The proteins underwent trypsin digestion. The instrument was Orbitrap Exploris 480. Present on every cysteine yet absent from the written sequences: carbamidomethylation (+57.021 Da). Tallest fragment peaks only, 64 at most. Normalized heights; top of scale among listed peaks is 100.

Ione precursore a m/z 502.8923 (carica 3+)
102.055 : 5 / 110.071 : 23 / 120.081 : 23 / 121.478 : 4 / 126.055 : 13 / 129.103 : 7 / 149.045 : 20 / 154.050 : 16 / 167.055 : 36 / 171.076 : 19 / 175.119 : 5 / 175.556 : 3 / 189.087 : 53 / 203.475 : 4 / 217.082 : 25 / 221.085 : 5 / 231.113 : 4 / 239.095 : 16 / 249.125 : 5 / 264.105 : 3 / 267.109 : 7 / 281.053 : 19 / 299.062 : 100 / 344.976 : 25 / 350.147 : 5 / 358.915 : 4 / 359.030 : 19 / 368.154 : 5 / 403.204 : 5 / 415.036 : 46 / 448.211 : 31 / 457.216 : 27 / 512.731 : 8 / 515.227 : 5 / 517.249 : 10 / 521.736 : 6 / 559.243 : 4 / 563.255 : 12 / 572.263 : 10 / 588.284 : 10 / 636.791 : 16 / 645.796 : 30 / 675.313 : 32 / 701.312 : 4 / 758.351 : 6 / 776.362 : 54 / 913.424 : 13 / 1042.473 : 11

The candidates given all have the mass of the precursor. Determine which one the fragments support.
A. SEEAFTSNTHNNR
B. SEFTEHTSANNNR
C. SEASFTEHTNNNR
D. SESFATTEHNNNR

B. A count of matched b and y ions gives 4 for A, 13 for B, 5 for C and 5 for D.

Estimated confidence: almost certain
Ion assignments: 776.36 y(7); 189.09 a(2); 675.31 y(6); 448.21 y(8)-H2O++; 645.80 y(11)++; 457.22 y(8)++; 217.08 b(2); 120.08 imm F; 110.07 imm H; 636.79 y(11)-H2O++; 913.42 y(8); 563.26 y(10)-H2O++; 1042.47 y(9); 572.26 y(10)++; 588.28 y(5); 517.25 y(4); 512.73 y(9)-H2O++; 267.11 EH internal; 758.35 y(7)-H2O; 521.74 y(9)++; 249.13 FT internal; 175.12 y(1); 515.23 FTEH internal; 102.06 imm E; 350.15 TEH-H2O internal; 403.20 y(3); 368.15 TEH internal; 231.11 FT-H2O internal; 701.31 y(12)-H2O++